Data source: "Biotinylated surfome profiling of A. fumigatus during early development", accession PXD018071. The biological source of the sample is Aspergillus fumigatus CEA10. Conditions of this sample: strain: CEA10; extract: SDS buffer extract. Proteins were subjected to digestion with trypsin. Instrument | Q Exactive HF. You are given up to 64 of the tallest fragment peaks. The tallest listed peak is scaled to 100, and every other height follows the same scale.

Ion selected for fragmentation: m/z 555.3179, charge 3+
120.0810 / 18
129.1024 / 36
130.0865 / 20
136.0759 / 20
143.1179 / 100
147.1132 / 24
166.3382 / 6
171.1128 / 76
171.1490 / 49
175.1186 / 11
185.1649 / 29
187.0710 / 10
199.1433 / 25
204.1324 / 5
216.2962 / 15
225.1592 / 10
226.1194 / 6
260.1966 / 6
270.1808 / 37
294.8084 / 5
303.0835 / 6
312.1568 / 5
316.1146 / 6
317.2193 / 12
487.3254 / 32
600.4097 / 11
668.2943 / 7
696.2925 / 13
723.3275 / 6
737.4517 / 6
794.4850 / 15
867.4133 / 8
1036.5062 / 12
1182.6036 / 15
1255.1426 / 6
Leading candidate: AVVVIGDSEGHIGLGIK
Confidence in the match: 99%
Modifications: none
Precursor error: +0.8 ppm
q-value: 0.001
From protein: Small ribosomal subunit protein uS5 (RPS2, A0A229WIY7)
Protein positions: 106-122
Precursor neutral mass: 1662.932 Da
Order taken from the database: A1-V2, V4-I5, G6-E9, G10-H11, G13-L14
Peaks accounted for:
129.10 y_1-H2O
130.09 y_1-NH3
143.12 a_2
147.11 y_1
171.11 b_2
171.15 int(VV-CO)
187.07 int(EG)
199.14 int(VV)
260.20 y_2
270.18 b_3
317.22 y_3
487.33 y_5
600.41 y_6
794.49 y_8
1182.60 y_12